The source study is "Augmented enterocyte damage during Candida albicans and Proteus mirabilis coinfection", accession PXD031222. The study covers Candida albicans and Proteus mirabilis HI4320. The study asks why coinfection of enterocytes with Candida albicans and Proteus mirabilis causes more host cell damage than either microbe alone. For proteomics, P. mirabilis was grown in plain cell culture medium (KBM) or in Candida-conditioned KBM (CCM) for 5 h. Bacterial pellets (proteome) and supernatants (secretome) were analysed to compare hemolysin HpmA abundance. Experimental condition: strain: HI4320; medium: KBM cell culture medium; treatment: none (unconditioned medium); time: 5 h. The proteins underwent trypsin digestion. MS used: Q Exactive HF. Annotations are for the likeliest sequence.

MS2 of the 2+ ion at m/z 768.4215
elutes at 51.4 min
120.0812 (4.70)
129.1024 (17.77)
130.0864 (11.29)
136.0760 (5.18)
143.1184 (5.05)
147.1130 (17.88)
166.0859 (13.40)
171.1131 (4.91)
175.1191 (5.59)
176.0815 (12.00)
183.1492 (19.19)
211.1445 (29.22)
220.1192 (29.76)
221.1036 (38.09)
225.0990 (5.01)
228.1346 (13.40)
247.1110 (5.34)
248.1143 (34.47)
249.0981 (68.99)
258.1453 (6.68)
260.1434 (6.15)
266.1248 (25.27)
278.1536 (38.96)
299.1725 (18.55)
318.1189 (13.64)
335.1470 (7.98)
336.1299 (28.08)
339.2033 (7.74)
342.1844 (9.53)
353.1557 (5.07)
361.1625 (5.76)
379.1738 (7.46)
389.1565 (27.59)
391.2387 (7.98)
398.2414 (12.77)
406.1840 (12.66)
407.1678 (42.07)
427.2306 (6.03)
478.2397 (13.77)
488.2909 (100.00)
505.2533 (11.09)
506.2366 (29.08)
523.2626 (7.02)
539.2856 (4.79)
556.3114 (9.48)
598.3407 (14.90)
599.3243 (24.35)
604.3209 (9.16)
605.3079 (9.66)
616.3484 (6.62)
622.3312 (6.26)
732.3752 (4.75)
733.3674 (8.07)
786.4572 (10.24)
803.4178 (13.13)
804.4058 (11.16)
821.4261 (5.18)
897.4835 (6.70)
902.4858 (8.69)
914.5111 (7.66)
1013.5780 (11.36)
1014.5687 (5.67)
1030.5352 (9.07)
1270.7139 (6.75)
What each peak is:
129.10  y1-18
130.09  y1-17
143.12  internal-AV-28
147.11  y1
171.11  internal-AV
183.15  internal-PL-28
211.14  internal-PL
225.10  internal-HS
228.13  internal-VQ
248.11  b2-18
249.10  b2-17
258.15  internal-SAV
260.14  y2-18
266.12  b2
278.15  y2
299.17  internal-VQA
335.15  b3-18
336.13  b3-17
339.20  internal-QPL
342.18  internal-PLM
353.16  b3
391.24  y3
398.24  internal-AVVQ
406.18  b4-18
407.17  b4-17
427.23  internal-QAVQ
488.29  y4
505.25  b5-18
506.24  b5-17
523.26  b5
599.32  y5-17
604.32  b6-18
605.31  b6-17
616.35  y5
622.33  b6
732.38  b7-18
733.37  b7-17
786.46  y7
803.42  b8-18
804.41  b8-17
821.43  b8
897.48  y8-17
902.49  b9-18
914.51  y8
1013.58  y9
1030.54  b10-18
1270.71  y12
Assignment: QHSAVVQAVQPLMK
Match confidence: secure
Next best: -
Modifications: none | Theoretical neutral mass: 1534.8290 Da | Explained intensity: 78% | Source protein: Ketol-acid reductoisomerase (NADP(+)) (ilvC, B4F1U6) | Position in protein: 110-123 | Organism: Proteus mirabilis | Measured neutral mass: 1534.828 Da